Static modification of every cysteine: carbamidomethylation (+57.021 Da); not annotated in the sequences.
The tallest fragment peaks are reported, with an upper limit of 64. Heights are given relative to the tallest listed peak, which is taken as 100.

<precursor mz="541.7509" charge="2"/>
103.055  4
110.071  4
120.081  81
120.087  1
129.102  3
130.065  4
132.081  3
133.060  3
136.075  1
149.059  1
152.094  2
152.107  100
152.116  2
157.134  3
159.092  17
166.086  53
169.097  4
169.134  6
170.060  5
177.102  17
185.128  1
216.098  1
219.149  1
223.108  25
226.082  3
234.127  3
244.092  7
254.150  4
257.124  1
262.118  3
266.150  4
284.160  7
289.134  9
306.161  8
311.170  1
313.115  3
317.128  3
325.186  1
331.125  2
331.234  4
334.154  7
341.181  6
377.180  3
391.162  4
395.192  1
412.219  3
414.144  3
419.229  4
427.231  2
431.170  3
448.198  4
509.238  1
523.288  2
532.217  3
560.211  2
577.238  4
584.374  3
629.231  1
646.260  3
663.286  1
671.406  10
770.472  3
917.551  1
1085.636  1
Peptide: WFNESK[+68.0262]GF
Estimated confidence: highly likely
Mods: crotonylation on K6
Theoretical neutral mass: 1081.4869 Da
Precursor mass error: +0.3 ppm
Cleavages seen: 6 of 7
Precursor neutral mass: 1081.487 Da
Peptide ends: one end was not made by the enzyme
Matched peaks: 120.081 [imm(F)] | 159.092 [imm(W)] | 166.086 [y1+] | 216.098 [internal NE-CO] | 223.108 [y2+] | 226.082 [internal NE-H2O] | 244.092 [internal NE] | 254.150 [internal K[+68.0262]G] | 262.118 [internal FN] | 266.150 [internal SK[+68.0262]-H2O] | 284.160 [internal SK[+68.0262]] | 306.161 [a2+] | 313.115 [internal NES-H2O] | 331.125 [internal NES] | 334.154 [b2+] | 341.181 [internal SK[+68.0262]G] | 391.162 [internal FNE] | 419.229 [y3+] | 431.170 [b3-NH3+] | 448.198 [b3+] | 560.211 [b4-NH3+] | 577.238 [b4+] | 646.260 [b5-H2O+]

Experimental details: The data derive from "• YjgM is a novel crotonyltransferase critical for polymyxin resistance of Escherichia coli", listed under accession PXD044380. The sample material stems from Escherichia coli. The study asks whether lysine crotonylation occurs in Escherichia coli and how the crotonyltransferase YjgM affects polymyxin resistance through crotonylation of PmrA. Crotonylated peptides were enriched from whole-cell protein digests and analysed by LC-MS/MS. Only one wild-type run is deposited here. The sample: material: whole-cell protein; genotype: wild type; extract: crotonyl-lysine peptide enrichment. Enzymatic digestion was performed using trypsin. Acquisition: HCD on Q Exactive.